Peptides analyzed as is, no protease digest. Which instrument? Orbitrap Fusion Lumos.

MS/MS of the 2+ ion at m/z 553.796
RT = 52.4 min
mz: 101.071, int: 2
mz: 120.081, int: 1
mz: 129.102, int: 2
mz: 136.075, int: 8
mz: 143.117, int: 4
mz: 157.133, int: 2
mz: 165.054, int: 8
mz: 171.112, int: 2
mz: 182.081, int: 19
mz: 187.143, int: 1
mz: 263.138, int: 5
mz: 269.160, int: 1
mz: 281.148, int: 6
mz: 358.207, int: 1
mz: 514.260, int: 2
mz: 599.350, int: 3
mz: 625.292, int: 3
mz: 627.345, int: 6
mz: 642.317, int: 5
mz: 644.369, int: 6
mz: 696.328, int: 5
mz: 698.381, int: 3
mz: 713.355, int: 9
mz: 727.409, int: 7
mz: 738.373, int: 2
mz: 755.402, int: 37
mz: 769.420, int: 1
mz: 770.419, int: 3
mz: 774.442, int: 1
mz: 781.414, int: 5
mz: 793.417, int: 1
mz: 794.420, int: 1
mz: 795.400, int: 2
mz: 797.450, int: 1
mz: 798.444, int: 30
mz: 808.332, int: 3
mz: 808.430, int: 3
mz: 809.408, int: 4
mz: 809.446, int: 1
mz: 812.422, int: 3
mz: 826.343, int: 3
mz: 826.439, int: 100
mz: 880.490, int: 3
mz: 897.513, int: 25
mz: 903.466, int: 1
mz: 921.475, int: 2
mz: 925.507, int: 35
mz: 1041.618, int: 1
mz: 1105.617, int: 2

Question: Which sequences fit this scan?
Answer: LDRELQAVY
Estimated probability: 0.99
Close rivals: none found

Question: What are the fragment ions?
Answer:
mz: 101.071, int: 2 imm Q
mz: 120.081, int: 1 ?
mz: 129.102, int: 2 ?
mz: 136.075, int: 8 imm Y
mz: 143.117, int: 4 int(AV-CO)
mz: 157.133, int: 2 ?
mz: 165.054, int: 8 ?
mz: 171.112, int: 2 int(AV)
mz: 182.081, int: 19 y1+
mz: 187.143, int: 1 ?
mz: 263.138, int: 5 y2-H2O+
mz: 269.160, int: 1 ?
mz: 281.148, int: 6 y2+
mz: 358.207, int: 1 ?
mz: 514.260, int: 2 b4+
mz: 599.350, int: 3 a5+
mz: 625.292, int: 3 ?
mz: 627.345, int: 6 b5+
mz: 642.317, int: 5 ?
mz: 644.369, int: 6 ?
mz: 696.328, int: 5 ?
mz: 698.381, int: 3 ?
mz: 713.355, int: 9 ?
mz: 727.409, int: 7 a6+
mz: 738.373, int: 2 b6-NH3+
mz: 755.402, int: 37 b6+
mz: 769.420, int: 1 ?
mz: 770.419, int: 3 ?
mz: 774.442, int: 1 ?
mz: 781.414, int: 5 ?
mz: 793.417, int: 1 ?
mz: 794.420, int: 1 ?
mz: 795.400, int: 2 ?
mz: 797.450, int: 1 ?
mz: 798.444, int: 30 a7+
mz: 808.332, int: 3 ?
mz: 808.430, int: 3 b7-H2O+
mz: 809.408, int: 4 b7-NH3+
mz: 809.446, int: 1 ?
mz: 812.422, int: 3 ?
mz: 826.343, int: 3 ?
mz: 826.439, int: 100 b7+
mz: 880.490, int: 3 ?
mz: 897.513, int: 25 a8+
mz: 903.466, int: 1 ?
mz: 921.475, int: 2 ?
mz: 925.507, int: 35 b8+
mz: 1041.618, int: 1 ?
mz: 1105.617, int: 2 ?

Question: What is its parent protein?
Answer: Protocadherin Fat 1 (FAT1, Q14517, Homo sapiens), residues 3187 to 3195.

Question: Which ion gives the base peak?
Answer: m/z 826.439 is identified as b7+, representing the first 7 residues (LDRELQA), charge 1+.

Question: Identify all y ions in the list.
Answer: y1 and y2.